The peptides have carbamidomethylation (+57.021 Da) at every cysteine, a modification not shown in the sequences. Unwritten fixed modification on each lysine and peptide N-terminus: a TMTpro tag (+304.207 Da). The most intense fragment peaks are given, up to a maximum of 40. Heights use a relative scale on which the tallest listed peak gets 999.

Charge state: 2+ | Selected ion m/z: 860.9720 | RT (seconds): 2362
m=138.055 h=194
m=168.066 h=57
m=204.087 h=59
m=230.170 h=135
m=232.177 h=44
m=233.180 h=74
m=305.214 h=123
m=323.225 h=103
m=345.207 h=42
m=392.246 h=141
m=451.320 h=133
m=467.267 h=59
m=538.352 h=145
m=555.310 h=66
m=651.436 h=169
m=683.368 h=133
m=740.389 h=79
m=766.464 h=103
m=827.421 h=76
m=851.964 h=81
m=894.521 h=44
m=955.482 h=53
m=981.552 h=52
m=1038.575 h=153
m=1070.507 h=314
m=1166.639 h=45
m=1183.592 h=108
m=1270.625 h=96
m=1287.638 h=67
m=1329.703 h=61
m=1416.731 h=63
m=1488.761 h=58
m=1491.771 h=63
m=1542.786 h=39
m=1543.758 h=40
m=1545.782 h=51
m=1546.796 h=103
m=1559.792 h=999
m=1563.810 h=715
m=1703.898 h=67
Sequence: SYQGSQDLSK
ID confidence: firm, 99%
Elemental formula: C62[13C]14H123N15[15N]4O25; Monoisotopic mass: 1719.9289 Da; Mass error: +0.3 ppm; Share of listed intensity explained: 42%; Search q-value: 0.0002; Protein: Dehydrogenase/reductase 13 (Dhrs13, A0ABK0LED0); Protein positions: 352-361; Protein's organism: Rattus norvegicus; Neutral mass: 1719.929 Da
Fragment matches: b7 = 1070.51, y3 = 651.44, y7 = 1038.58, y2 = 538.35, b1 = 392.25, b3 = 683.37, y1 = 451.32, cleaved tag = 305.21, b8 = 1183.59, y4 = 766.46, b9 = 1270.63, parent-H2O(2+) = 851.96, b4 = 740.39, b5 = 827.42, b2 = 555.31, y9 = 1329.70, b6 = 955.48, y6 = 981.55, y8 = 1166.64, y5 = 894.52

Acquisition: The biological source of the sample is Rattus norvegicus. Sample conditions: material: hippocampus; time: aged (70 weeks old at start); tmt mix: ethanol gavage and water gavage rats; fraction: 1. Proteins were cut into peptides with trypsin. Instrument: Q Exactive HF.